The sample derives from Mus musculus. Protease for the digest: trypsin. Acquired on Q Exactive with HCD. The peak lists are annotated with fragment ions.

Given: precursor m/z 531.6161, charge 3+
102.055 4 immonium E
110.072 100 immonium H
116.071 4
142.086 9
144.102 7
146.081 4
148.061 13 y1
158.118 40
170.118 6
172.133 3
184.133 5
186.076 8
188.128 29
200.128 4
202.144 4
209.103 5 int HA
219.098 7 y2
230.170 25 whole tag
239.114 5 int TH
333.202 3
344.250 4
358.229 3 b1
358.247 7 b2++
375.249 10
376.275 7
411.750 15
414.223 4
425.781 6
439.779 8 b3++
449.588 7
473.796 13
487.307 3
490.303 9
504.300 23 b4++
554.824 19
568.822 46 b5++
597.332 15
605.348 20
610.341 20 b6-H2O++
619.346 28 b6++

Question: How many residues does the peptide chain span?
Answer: Length: 9 residues.

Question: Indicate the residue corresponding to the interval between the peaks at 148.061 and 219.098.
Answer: Measured gap 71.037 versus residue mass 71.037: a match to alanine (A).

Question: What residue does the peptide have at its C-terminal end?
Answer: That is glutamate (E).

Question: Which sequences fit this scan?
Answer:
  (tmt)-QK(tmt)YEETHAE (prob. 99%)

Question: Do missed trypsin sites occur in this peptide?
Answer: 1; cleavage was missed after K2.